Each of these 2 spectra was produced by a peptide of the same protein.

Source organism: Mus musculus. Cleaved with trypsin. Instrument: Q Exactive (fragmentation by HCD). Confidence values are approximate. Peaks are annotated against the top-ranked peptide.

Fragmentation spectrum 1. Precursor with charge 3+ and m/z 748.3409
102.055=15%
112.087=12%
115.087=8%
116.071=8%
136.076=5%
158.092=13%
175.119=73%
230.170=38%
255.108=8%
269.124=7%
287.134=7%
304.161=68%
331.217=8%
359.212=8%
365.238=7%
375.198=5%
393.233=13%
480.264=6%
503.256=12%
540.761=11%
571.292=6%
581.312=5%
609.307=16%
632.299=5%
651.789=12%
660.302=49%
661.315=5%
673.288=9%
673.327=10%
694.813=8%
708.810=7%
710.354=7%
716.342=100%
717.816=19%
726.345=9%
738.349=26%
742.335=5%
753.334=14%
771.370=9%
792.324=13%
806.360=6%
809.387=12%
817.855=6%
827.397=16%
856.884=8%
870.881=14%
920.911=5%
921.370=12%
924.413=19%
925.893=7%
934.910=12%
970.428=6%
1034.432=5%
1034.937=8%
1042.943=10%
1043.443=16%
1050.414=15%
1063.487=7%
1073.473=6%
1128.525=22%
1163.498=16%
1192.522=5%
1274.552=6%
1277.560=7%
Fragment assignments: E immonium (102.055), R-NH3 immonium (112.087), Y immonium (136.076), y1-NH3 (158.092), y1 (175.119), cleaved tag (230.170), y2-NH3 (287.134), y2 (304.161), a1 (365.238), y3 (375.198), b1 (393.233), b2 (480.264), y4 (503.256), b7++ (540.761), a3 (581.312), b3 (609.307), y5 (632.299), y10-NH3++ (651.789), y10++ (660.302), y11-H2O++ (708.810), a4 (710.354), y11++ (717.816), b10++ (726.345), b4 (738.349), prec-H2O+++ (742.335), y12++ (753.334), y6 (792.324), b11++ (806.360), b5 (809.387), y13++ (817.855), b12++ (870.881), y7 (921.370), b6 (924.413), y15++ (925.893), b13++ (934.910), b14++ (970.428), y8 (1050.414), b7-NH3 (1063.487), y9 (1163.498)
Leading candidate: [TMT6plex]-YSEEAN[Deamidated]RIEEC[Carbamidomethyl]EQAER (secure)

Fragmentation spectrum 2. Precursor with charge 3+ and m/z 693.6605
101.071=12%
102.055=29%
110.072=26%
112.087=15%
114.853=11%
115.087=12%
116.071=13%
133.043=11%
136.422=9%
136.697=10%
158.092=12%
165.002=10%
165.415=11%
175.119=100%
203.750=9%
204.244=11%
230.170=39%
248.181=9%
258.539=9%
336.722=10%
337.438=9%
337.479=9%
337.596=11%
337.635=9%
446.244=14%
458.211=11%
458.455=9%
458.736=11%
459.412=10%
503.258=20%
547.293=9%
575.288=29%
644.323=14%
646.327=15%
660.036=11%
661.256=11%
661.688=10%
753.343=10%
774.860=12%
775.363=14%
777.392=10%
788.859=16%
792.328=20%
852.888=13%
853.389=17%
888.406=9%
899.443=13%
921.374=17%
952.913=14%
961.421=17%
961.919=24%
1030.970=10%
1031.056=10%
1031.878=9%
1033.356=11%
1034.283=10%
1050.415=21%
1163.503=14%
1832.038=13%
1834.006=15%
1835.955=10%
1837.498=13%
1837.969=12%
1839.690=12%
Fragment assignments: Q immonium (101.071), E immonium (102.055), R-NH3 immonium (112.087), C(cam) immonium (133.043), y1-NH3 (158.092), y1 (175.119), cleaved tag (230.170), b2 (446.244), b6++ (458.736), y4 (503.258), a3 (547.293), b3 (575.288), b9++ (644.323), b4 (646.327), b11++ (788.859), y6 (792.328), b12++ (852.888), b12++ isotope (853.389), b13++ (888.406), b6-NH3 (899.443), y7 (921.374), y8 (1050.415), y9 (1163.503)
Leading candidate: [TMT6plex]-SEEANRIEEC[Carbamidomethyl]EQAER (secure)

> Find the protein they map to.
ERO1-like protein alpha (Ero1a, Q8R180).

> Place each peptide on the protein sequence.
YSEEANRIEECEQAER (120-135), SEEANRIEECEQAER (121-135).

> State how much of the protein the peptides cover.
Coverage by residue: 16 of 464 (3%).